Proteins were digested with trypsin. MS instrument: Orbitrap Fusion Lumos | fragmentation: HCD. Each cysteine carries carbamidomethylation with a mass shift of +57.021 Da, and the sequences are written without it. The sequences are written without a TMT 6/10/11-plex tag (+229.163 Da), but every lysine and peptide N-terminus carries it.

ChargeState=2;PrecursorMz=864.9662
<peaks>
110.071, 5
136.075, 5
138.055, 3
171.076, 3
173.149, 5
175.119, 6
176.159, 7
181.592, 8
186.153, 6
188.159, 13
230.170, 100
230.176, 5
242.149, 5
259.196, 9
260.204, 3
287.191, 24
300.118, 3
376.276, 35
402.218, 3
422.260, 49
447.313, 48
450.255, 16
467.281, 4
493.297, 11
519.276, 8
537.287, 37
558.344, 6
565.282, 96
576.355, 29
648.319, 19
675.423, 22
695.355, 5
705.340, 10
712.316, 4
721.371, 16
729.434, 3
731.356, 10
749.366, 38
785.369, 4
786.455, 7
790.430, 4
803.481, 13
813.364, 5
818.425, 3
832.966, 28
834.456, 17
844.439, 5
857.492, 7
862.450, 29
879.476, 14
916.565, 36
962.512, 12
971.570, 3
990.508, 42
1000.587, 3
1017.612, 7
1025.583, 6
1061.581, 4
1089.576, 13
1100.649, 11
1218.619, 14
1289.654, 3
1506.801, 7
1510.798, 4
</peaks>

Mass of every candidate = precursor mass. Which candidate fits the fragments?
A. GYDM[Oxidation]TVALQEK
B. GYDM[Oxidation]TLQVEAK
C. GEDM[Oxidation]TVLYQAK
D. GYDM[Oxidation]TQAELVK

Candidate B: GYDM[Oxidation]TLQVEAK. The counts of b and y ions that match are 8 for A, 12 for B, 3 for C and 8 for D.

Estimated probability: 99%
Fragment ions: 136.075 imm Y | 230.170 whole tag | 242.149 internal LQ | 259.196 a1 | 287.191 b1 | 376.276 y1 | 422.260 a2 | 447.313 y2 | 450.255 b2 | 537.287 a3 | 558.344 y3-H2O | 565.282 b3 | 576.355 y3 | 648.319 b4-CH4SO | 675.423 y4 | 712.316 b4 | 749.366 b5-CH4SO | 785.369 a5 | 786.455 y5-NH3 | 803.481 y5 | 813.364 b5 | 832.966 precursor-CH4SO^2 | 862.450 b6-CH4SO | 916.565 y6 | 990.508 b7-CH4SO | 1000.587 y7-NH3 | 1017.612 y7 | 1089.576 b8-CH4SO | 1100.649 y8-CH4SO | 1218.619 b9-CH4SO | 1289.654 b10-CH4SO